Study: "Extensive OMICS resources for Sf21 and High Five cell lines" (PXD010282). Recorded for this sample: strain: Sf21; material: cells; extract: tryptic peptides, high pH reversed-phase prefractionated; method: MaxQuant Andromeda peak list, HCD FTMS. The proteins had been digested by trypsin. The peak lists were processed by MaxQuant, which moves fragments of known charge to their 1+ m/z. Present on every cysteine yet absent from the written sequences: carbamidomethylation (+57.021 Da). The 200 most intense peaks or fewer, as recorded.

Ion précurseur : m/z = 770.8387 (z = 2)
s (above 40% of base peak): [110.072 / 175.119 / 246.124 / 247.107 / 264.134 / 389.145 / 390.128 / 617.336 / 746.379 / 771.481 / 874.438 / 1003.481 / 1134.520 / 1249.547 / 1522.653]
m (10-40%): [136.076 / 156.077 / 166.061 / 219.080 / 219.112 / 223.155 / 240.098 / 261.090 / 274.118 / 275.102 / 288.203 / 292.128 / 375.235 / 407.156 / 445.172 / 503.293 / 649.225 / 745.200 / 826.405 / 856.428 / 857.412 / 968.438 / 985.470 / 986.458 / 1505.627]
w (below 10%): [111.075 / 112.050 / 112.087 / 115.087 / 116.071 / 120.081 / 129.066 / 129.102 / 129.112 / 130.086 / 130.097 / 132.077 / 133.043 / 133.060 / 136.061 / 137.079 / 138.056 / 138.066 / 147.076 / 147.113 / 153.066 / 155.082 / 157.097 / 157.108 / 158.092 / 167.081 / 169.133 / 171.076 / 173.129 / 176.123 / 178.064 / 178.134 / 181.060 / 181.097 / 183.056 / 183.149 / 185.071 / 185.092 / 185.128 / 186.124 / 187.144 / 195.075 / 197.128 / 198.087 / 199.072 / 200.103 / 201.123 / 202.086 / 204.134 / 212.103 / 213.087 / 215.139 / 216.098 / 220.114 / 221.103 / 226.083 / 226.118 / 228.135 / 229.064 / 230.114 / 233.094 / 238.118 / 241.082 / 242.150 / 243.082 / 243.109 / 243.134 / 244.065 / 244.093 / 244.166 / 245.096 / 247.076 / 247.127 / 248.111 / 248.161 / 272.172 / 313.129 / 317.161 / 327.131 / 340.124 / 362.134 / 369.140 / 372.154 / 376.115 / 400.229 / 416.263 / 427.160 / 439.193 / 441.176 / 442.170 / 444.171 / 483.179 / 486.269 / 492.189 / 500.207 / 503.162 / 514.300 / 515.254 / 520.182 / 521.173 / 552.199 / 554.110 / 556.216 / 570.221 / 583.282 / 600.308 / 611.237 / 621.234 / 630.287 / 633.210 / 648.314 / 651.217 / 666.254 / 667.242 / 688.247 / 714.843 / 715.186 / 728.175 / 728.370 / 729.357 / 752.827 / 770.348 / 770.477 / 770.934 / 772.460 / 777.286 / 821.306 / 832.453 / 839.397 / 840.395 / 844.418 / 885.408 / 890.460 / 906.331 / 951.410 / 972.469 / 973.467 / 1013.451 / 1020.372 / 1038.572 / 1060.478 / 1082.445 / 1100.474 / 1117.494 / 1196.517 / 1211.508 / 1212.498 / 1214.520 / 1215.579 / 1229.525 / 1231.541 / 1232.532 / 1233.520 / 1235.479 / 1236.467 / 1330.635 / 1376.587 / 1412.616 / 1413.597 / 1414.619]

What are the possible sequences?
QYDMEQENQSLR
Estimated probability: 99%

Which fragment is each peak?
112.087: R-NH3 immonium; 129.112: R immonium; 136.076: Y immonium; 137.079: Y immonium 13C; 157.108: y1-H2O; 158.092: y1-NH3; 173.129: int. SL-CO; 175.119: y1; 176.123: y1 13C; 198.087: int. QS-H2O; 201.123: int. SL; 216.098: int. QS; 219.080: int. DM-CO; 226.083: int. EN-H2O; 233.094: int. ME-CO; 243.109: int. NQ; 244.093: int. EN; 247.076: int. DM; 261.090: int. ME; 264.134: a2; 274.118: b2-H2O; 275.102: b2-NH3; 288.203: y2; 292.128: b2; 372.154: int. QEN; 375.235: y3; 376.115: int. DME; 389.145: b3-H2O; 390.128: b3-NH3; 407.156: b3; 486.269: y4-NH3; 500.207: int. QENQ; 503.293: y4; 520.182: b4-H2O; 521.173: b4-NH3; 600.308: y5-NH3; 617.336: y5; 649.225: b5-H2O; 667.242: b5; 728.370: y6-H2O; 729.357: y6-NH3; 746.379: y6; 777.286: b6-H2O; 856.428: y7-H2O; 857.412: y7-NH3; 874.438: y7; 906.331: b7-H2O; 985.470: y8-H2O; 986.458: y8-NH3; 1003.481: y8; 1020.372: b8-H2O; 1117.494: y9-NH3; 1134.520: y9; 1231.541: y10-H2O; 1249.547: y10; 1412.616: y11

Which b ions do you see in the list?
b2, b3 and b5.